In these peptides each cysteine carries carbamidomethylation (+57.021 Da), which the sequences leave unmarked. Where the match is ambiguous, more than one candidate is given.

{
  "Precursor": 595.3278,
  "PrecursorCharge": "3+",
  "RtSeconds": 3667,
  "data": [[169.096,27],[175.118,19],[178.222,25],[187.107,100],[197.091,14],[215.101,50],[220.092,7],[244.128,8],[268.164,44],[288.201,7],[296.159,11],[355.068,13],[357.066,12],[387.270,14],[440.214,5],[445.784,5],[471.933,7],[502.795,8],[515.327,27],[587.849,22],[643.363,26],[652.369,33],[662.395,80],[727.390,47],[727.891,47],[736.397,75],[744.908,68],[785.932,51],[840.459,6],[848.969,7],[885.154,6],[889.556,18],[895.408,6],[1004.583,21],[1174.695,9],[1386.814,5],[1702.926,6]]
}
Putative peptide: D[-18.0106]VVGQEGLDKVFQVLR
Certainty: 0.85
Calculated mass: 1782.9628 Da; Intensity explained: 63%; Bond coverage: 11 of 15; Species: Mycolicibacterium smegmatis; Order not fixed by the main ion series: D1-V2, G4-Q5, G7-L8, K10-V11
Identified fragments: 175.118 = y(1) +R; 288.201 = y(2) +L; 387.270 = y(3) +V; 515.327 = y(4) +Q; 662.395 = y(5) +F; 889.556 = y(7) +KV; 1004.583 = y(8) +D; 502.795 = y(8)(2+); 1174.695 = y(10) +GL; 587.849 = y(10)(2+); 652.369 = y(11)(2+) +E; 744.908 = y(13)(2+) +GQ; 197.091 = b(2) +D[-18.0106]V; 296.159 = b(3) +V; 895.408 = b(9); 643.363 = y(11)-H2O(2+); 736.397 = y(13)-NH3(2+); 785.932 = y(14)-NH3(2+); 169.096 = a(2); 268.164 = a(3); 244.128 = internal-DK

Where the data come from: Taxon: Mycolicibacterium smegmatis. Sample conditions: material: cells; genotype: CarD-FLAG; treatment: anhydrotetracycline induction; dose: 1 ng/mL anhydrotetracycline; time: exponential phase (6 h); medium: Middlebrook 7H9 with 0.2% glycerol and 0.05% Tween 80; extract: anti-FLAG immunoprecipitation eluate. Proteins were subjected to digestion with trypsin. Fragmentation was carried out by HCD, with Orbitrap Fusion Lumos as the instrument.